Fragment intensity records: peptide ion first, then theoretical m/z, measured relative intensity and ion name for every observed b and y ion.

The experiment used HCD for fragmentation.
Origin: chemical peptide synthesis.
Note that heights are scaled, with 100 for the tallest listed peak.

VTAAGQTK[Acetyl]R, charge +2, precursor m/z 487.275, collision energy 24
175.1190 <4%> = y1
201.1234 <48%> = b2
272.1605 <15%> = b3
316.1797 <4%> = y5++
343.1976 <19%> = b4
345.2245 <7%> = y2
351.6983 <7%> = y6++
387.2169 <39%> = y7++
400.2191 <4%> = b5
437.7407 <29%> = y8++
446.2722 <22%> = y3
528.2776 <3%> = b6
574.3307 <14%> = y4
629.3253 <1%> = b7
631.3522 <95%> = y5
702.3893 <60%> = y6
773.4265 <100%> = y7
874.4741 <18%> = y8

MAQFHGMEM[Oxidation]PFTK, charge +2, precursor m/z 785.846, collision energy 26
147.1128 <15%> = y1
248.1605 <32%> = y2
331.1435 <56%> = b3
478.2119 <10%> = b4
492.2816 <67%> = y4
547.2439 <53%> = y9++
615.2708 <68%> = b5
620.7781 <31%> = y10++
639.3171 <27%> = y5
684.8074 <35%> = y11++
712.7934 <11%> = b12++
720.3259 <33%> = y12++
768.3597 <48%> = y6
803.3327 <8%> = b7
899.4001 <11%> = y7
932.3753 <29%> = b8
956.4216 <100%> = y8
1079.4108 <71%> = b9
1093.4805 <52%> = y9
1240.5490 <14%> = y10
1323.5319 <13%> = b11

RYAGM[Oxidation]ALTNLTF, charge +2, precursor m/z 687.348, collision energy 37
166.0863 <100%> = y1
267.1339 <60%> = y2
333.6550 <15%> = b6++
390.1971 <9%> = b7++
391.2088 <6%> = b3
440.7209 <19%> = b8++
448.2303 <13%> = b4
554.2844 <18%> = b10++
595.2657 <36%> = b5
666.3028 <94%> = b6
779.3868 <50%> = b7
880.4346 <22%> = b8
994.4775 <74%> = b9
1107.5615 <12%> = b10

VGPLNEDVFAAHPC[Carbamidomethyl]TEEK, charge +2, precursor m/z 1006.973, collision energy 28
254.1499 <12%> = b3
276.1554 <8%> = y2
367.2340 <4%> = b4
506.2457 <4%> = y4
666.2763 <8%> = y5
725.3464 <12%> = b7
763.3291 <100%> = y6
823.8594 <8%> = y14++
900.3880 <32%> = y7
928.9278 <48%> = y16++
957.4385 <24%> = y17++
971.4251 <24%> = y8
1042.4623 <28%> = y9
1113.5575 <4%> = b11
1189.5306 <40%> = y10
1250.6165 <28%> = b12
1288.5990 <16%> = y11
1403.6260 <20%> = y12
1532.6686 <12%> = y13
1646.7115 <12%> = y14

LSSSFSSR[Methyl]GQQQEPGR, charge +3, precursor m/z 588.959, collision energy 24
201.1234 <18%> = b2
329.1932 <5%> = y3
458.2358 <3%> = y4
522.2559 <7%> = b5
535.2785 <1%> = y9++
578.7945 <8%> = y10++
586.2944 <3%> = y5
622.3105 <29%> = y11++
654.3206 <1%> = b12++
695.8447 <26%> = y12++
714.3529 <2%> = y6
739.3608 <25%> = y13++
782.8768 <100%> = y14++
826.3928 <56%> = y15++

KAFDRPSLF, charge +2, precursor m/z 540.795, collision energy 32
166.0863 <12%> = y1
200.1394 <7%> = b2
279.1703 <4%> = y2
347.2078 <1%> = b3
401.7140 <3%> = b7++
458.2560 <7%> = b8++
462.2347 <4%> = b4
463.2551 <7%> = y4
618.3358 <4%> = b5
619.3562 <17%> = y5
734.3832 <18%> = y6
802.4206 <3%> = b7
881.4516 <72%> = y7
915.5047 <5%> = b8
952.4887 <100%> = y8

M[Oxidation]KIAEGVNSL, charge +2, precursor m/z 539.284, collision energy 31
132.1019 <43%> = y1
219.1339 <99%> = y2
276.1376 <36%> = b2
333.1768 <23%> = y3
389.2217 <53%> = b3
460.2588 <39%> = b4
473.7368 <36%> = b9++
589.3014 <32%> = b5
618.3093 <15%> = y6
646.3229 <76%> = b6
745.3913 <100%> = b7
859.4342 <50%> = b8
946.4662 <16%> = b9

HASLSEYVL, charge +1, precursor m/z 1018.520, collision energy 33
209.1033 <100%> = b2
296.1353 <42%> = b3
409.2194 <17%> = b4
496.2514 <16%> = b5
625.2940 <42%> = b6
788.3574 <50%> = b7
887.4258 <25%> = b8

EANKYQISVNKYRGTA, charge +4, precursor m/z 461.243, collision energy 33
191.1026 <2%> = y2
201.0870 <2%> = b2
348.1954 <7%> = y6++
404.2252 <10%> = y4
405.2169 <46%> = y7++
454.7511 <22%> = y8++
498.2671 <100%> = y9++
509.9474 <6%> = y13+++
547.9617 <5%> = y14+++
554.8091 <36%> = y10++
567.2885 <46%> = y5
571.6408 <2%> = y15+++
618.8384 <5%> = y11++
695.3835 <19%> = y6
700.3701 <8%> = y12++
764.4175 <2%> = y13++
809.4265 <39%> = y7
908.4948 <6%> = y8
995.5269 <9%> = y9
1108.6110 <1%> = y10

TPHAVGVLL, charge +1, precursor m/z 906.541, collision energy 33
199.1077 <8%> = b2
245.1860 <9%> = y2
336.1666 <77%> = b3
407.2037 <100%> = b4
506.2722 <43%> = b5
563.2936 <44%> = b6
662.3621 <42%> = b7
708.4403 <51%> = y7
775.4461 <9%> = b8